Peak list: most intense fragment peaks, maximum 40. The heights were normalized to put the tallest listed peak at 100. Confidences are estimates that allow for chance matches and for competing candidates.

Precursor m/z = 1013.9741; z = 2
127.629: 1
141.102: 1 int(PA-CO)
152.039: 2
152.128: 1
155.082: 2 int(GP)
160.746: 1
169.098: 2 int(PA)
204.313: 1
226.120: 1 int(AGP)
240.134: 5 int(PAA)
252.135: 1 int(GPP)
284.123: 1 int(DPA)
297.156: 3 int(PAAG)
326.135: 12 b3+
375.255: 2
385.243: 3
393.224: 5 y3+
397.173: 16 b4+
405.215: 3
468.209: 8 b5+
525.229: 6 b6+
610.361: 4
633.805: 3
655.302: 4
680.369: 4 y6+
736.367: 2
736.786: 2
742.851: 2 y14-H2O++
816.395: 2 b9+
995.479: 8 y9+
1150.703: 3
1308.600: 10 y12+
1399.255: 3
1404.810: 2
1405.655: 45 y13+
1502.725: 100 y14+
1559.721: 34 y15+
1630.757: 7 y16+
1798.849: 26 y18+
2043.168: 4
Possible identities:
  [Acetyl]-ADPAAGPPPSEGEESTVRFA (0.99)
Modified residues: acetylation on the N-terminus | Molecular formula: C87H131N23O33 | Calculated mass: 2025.9280 Da | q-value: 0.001 | Protein match: Protein kinase C beta type (PRKCB, P05771) | Taxon: Homo sapiens

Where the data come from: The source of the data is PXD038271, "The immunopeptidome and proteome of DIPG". Sample from Homo sapiens. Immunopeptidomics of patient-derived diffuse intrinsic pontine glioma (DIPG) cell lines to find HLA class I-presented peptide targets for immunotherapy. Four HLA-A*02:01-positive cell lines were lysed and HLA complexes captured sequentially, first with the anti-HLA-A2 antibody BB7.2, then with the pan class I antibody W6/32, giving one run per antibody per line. Experimental condition: strain: SU-DIPG35; material: cultured cells; health: diffuse intrinsic pontine glioma; medium: tumor stem medium; extract: HLA-A2 peptide pull-down (BB7.2); method: Q Exactive Plus, nanoLC-MS/MS DDA. These peptides were analyzed without prior protease digestion.